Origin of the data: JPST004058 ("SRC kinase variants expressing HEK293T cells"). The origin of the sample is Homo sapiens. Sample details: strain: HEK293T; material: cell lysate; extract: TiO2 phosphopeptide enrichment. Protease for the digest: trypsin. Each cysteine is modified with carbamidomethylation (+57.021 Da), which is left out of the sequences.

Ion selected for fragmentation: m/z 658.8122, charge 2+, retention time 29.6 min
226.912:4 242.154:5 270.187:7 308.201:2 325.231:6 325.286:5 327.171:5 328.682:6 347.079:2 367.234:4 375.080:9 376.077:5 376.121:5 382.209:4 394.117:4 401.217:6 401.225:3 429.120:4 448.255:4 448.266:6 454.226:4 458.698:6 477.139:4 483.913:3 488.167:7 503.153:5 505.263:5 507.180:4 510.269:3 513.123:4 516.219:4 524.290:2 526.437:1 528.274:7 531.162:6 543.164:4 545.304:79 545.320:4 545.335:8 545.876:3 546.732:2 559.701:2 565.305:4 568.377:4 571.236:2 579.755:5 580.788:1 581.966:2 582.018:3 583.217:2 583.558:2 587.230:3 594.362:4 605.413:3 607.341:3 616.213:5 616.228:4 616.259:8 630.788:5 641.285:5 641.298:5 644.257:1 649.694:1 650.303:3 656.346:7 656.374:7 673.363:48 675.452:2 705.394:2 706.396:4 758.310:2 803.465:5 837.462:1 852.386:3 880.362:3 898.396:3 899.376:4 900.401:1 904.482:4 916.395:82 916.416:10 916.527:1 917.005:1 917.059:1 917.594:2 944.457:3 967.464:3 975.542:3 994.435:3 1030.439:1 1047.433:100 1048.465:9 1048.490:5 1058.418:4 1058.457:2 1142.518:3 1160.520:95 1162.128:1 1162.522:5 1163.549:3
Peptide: GVLMY[+79.9663]QPSSVR (near certain, 99%)
Modifications: phosphorylation on Y5
Molecular formula: C54H90N15O19PS
Calculated monoisotopic mass: 1315.5996 Da
Species: Homo sapiens
Residues the ladder does not order: G1-V2, S8-R11
Assignments: y8 = 1047.43, y9 = 1160.52, y7 = 916.40, y5 = 545.30, y6 = 673.36, int(MY[+79.9663]) = 375.08, a5 = 616.26, b3 = 270.19, y6-17 = 656.35, y5-17 = 528.27, y7(2+) = 458.70, y7-17 = 899.38, y4 = 448.26, b4 = 401.23, y7-18 = 898.40, int(VLMY[+79.9663]) = 587.23, prec-17(2+) = 650.30, y9-18 = 1142.52, b5 = 644.26